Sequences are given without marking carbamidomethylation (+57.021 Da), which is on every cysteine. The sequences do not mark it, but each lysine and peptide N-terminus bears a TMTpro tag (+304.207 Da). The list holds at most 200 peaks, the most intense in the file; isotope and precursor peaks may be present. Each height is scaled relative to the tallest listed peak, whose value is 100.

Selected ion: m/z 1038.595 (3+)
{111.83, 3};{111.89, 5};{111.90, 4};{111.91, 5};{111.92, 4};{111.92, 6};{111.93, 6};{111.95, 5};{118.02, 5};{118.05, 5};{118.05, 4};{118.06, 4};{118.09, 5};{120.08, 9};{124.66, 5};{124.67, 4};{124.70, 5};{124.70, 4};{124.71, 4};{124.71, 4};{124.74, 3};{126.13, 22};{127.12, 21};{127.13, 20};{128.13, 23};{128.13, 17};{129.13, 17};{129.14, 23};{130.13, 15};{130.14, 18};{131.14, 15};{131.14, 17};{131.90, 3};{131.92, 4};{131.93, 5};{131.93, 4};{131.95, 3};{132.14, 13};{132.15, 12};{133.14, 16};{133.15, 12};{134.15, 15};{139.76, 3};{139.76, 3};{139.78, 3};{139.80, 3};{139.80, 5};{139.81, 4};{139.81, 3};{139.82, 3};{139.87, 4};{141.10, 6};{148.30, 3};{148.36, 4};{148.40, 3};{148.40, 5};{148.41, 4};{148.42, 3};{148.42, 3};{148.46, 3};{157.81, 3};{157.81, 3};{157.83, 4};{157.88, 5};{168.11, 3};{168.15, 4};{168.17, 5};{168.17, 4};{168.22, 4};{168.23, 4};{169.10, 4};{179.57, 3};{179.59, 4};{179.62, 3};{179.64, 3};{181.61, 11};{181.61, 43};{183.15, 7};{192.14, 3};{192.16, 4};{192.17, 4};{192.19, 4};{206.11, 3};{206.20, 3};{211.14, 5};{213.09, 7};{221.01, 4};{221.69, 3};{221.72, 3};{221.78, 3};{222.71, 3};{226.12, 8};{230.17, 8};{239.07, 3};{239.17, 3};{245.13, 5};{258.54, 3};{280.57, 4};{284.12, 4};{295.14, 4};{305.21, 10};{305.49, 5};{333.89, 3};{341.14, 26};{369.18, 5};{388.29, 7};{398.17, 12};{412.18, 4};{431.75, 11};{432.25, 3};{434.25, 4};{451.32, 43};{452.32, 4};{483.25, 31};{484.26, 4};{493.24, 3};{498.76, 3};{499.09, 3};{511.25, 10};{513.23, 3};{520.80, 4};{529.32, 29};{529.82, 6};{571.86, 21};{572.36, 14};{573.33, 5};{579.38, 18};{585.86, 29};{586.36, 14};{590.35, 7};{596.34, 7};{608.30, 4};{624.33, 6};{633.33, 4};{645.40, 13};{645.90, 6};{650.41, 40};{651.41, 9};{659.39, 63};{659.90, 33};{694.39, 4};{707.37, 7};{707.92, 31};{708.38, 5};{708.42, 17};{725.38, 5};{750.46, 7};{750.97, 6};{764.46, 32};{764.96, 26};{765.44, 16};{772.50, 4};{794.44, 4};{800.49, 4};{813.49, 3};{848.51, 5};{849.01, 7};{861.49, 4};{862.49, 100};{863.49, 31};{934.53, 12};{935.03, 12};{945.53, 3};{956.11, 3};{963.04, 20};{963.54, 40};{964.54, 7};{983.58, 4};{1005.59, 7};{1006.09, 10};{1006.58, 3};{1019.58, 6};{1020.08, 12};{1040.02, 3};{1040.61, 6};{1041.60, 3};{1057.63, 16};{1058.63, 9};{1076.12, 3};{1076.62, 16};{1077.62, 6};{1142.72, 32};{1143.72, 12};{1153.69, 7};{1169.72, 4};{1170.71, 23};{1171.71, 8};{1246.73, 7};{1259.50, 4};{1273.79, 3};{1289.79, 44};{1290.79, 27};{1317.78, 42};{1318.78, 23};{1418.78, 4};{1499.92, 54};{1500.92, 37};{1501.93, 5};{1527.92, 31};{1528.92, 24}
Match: ERPISLGIFPLPAGDGLLTPDAQK (99%)
Theoretical neutral mass: 3112.7782 Da | Bonds covered: 18 of 23 | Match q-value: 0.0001 | Protein: C-Jun-amino-terminal kinase-interacting protein 4 (SPAG9, O60271) | Residues whose order the peaks leave open: P3-I4, S5-G7, P12-A13, G14-D15
Identified fragments: Imm-F 120.08; reporter 126.13; reporter 127.12; reporter 127.13; reporter 128.13; reporter 128.13; reporter 129.13; reporter 129.14; reporter 130.13; reporter 130.14; reporter 131.14; reporter 131.14; reporter 132.14; reporter 132.15; reporter 133.14; reporter 133.15; reporter 134.15; internal PA-28 141.10; internal PA 169.10; internal PI-28 183.15; internal PI 211.14; internal PD 213.09; internal PAG 226.12; internal FP 245.13; internal PDA 284.12; whole tag 305.21; internal PAGD 341.14; internal PAGDG 398.17; internal PDAQ 412.18; y5^2 431.75; y5^2 M+1 432.25; b1 434.25; y1 451.32; y1 M+1 452.32; internal PAGDGL 511.25; b7-17^2 520.80; b7^2 529.32; b7^2 M+1 529.82; b2-17 573.33; y2 579.38; b8^2 585.86; b8^2 M+1 586.36; b2 590.35; y3 650.41; y3 M+1 651.41; b9^2 659.39; b9^2 M+1 659.90; b10^2 707.92; b10^2 M+1 708.42; b11^2 764.46; b11^2 M+1 764.96; y4 765.44; a4 772.50; b4 800.49; b13^2 848.51; b13^2 M+1 849.01; y5 862.49; y5 M+1 863.49; b15^2 934.53; b15^2 M+1 935.03; y6-18 945.53; b16^2 963.04; y6 963.54; y6 M+1 964.54; b6-17 983.58; b17^2 1019.58; y17-18^2 1020.08; b7-17 1040.61; b7-17 M+1 1041.60; b7 1057.63; b7 M+1 1058.63; b18^2 1076.12; y7 1076.62; y7 M+1 1077.62; a8 1142.72; a8 M+1 1143.72; b8-17 1153.69; b8 1170.71; b8 M+1 1171.71; y9 1246.73; a9 1289.79; a9 M+1 1290.79; b9 1317.78; b9 M+1 1318.78; y11 1418.78; a11 1499.92; a11 M+1 1500.92; a11 M+2 1501.93; b11 1527.92; b11 M+1 1528.92

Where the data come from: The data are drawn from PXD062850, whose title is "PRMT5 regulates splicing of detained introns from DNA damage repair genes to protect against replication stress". Derived from Homo sapiens. Recorded for this sample: material: Merkel cell carcinoma cells. Protein digestion was performed with trypsin. MS instrument: Orbitrap Eclipse | fragmentation: HCD.